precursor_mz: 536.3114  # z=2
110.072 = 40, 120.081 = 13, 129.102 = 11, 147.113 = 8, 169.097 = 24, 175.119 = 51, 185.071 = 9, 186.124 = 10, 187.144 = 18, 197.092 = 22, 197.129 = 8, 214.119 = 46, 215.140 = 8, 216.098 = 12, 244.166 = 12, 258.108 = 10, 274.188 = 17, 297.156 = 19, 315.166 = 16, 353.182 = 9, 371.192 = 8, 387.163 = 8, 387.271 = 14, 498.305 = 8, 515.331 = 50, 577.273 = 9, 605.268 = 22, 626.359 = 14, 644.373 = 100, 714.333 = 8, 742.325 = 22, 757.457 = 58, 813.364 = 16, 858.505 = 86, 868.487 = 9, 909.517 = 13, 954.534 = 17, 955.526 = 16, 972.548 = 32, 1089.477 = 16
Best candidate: VNTLEQLVR
Estimated confidence: secure, 99%
Molecular formula: C46H82N14O15 | Monoisotopic mass: 1070.6084 Da | Cleavages seen: 8 of 8 | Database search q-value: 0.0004
Fragment assignments:
y1	175.12
y2	274.19
y3	387.27
y4	515.33
y5	644.37
y6	757.46
y7	858.51
y8	972.55
b2	214.12
b3	315.17
y4-NH3	498.31
y5-H2O	626.36
y8-H2O	954.53
y8-NH3	955.53
b2-NH3	197.09
b3-H2O	297.16
a2	186.12
int TL-CO	187.14
int TL-H2O	197.13
int TL	215.14
int NT	216.10
int EQ	258.11
int LEQ-H2O	353.18
int LEQ	371.19

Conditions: The study covers Spodoptera frugiperda and Trichoplusia ni. The protease here was trypsin. Charge deconvolution was applied to those fragments whose charge was readable.